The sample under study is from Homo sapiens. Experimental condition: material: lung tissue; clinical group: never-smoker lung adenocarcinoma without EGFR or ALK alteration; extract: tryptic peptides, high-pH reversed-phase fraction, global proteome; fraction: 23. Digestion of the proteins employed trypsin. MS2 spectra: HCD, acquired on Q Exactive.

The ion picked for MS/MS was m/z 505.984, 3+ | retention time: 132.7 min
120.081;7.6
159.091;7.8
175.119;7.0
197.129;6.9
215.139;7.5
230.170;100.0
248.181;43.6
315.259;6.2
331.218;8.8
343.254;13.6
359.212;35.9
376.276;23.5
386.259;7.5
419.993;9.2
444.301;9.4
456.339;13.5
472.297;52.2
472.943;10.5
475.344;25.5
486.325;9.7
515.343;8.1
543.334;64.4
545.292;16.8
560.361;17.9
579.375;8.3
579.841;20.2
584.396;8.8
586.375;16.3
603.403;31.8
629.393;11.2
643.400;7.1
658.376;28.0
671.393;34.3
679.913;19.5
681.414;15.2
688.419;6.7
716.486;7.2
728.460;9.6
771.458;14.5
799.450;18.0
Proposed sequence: [TMT6plex]-EWLIVNRK[TMT6plex], probability 0.99
Elemental formula: C65[13C]8H120N16[15N]2O16 | From protein: Dedicator of cytokinesis protein 8 (DOCK8, Q8NF50) | Organism: Homo sapiens | Measured neutral mass: 1514.930 Da | Order taken from the database: V5-R7
Fragment ions: 376.276: y1 | 579.375: y7++ | 359.212: b1 | 545.292: b2 | 658.376: b3 | 771.458: b4 | 629.393: y3-NH3 | 728.460: y4-NH3 | 331.218: a1 | 159.091: Imm-W | 230.170: cleaved tag